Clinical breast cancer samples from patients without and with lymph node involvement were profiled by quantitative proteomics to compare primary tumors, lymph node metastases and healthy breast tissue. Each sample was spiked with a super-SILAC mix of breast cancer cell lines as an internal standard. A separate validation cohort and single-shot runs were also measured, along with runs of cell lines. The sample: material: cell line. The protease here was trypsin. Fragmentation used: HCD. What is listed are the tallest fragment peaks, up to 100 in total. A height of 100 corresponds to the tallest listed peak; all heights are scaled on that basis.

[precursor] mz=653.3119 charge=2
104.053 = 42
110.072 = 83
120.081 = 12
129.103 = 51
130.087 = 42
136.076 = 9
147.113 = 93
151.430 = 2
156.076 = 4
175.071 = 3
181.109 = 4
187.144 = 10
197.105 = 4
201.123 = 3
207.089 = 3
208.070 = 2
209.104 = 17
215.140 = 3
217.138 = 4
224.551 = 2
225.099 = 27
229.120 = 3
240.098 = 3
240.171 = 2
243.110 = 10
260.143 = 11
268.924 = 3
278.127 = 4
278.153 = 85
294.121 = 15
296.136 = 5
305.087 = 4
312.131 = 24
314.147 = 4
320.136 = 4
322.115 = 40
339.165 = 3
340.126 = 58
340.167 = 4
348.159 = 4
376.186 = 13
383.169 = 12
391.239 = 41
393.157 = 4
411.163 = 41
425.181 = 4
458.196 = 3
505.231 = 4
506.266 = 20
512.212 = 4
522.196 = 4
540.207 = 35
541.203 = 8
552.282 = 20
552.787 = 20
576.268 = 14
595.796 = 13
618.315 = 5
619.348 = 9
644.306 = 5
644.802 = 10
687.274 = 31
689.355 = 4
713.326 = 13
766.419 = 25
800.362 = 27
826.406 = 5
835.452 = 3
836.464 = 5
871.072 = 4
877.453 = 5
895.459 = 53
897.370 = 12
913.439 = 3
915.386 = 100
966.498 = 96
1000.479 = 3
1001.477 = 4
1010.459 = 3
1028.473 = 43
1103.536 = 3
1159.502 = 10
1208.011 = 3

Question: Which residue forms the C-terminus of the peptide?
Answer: The residue is lysine (K).

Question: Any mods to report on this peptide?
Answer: Yes, report deamidation on N1.

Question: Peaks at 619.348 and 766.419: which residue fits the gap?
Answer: The separation is 147.071, consistent with phenylalanine (F) at residue mass 147.068.

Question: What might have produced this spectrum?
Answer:
* N[+0.9840]SHAEFLDIMK	very high

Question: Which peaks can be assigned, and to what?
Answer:
104.053	M immonium
110.072	H immonium
120.081	F immonium
129.103	y1-H2O
130.087	y1-NH3
147.113	y1
175.071	a2
181.109	int HA-CO
197.105	int SH-CO
201.123	int LD-CO
207.089	int SH-H2O
209.104	int HA
225.099	int SH
229.120	int LD
260.143	y2-H2O
278.127	int SHA-H2O
278.153	y2
296.136	int SHA
312.131	a3
322.115	b3-H2O
340.126	b3
348.159	int AEF
376.186	int FLD
383.169	a4
391.239	y3
393.157	b4-H2O
411.163	b4
425.181	int SHAE
458.196	b8^2
505.231	int EFLD
506.266	y4
512.212	a5
522.196	b5-H2O
540.207	b5
552.282	y9^2
552.787	y9^2 isotope
595.796	y10^2
619.348	y5
644.306	precursor-H2O^2
644.802	precursor-NH3^2
687.274	b6
766.419	y6
800.362	b7
877.453	y7-H2O
895.459	y7
897.370	b8-H2O
915.386	b8
966.498	y8
1000.479	a9
1010.459	b9-H2O
1028.473	b9
1159.502	b10

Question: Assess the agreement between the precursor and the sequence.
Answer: theoretical_mz=653.3108; error=+1.7 ppm.

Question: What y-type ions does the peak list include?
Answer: y1, y2, y3, y4, y5, y6, y7, y8, y9 and y10.

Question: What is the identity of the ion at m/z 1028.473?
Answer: Ion: b9. m/z: 1028.473. Corresponds to the first 9 residues (NSHAEFLDI), charge 1+.

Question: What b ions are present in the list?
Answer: b3, b4, b5, b6, b7, b8, b9 and b10.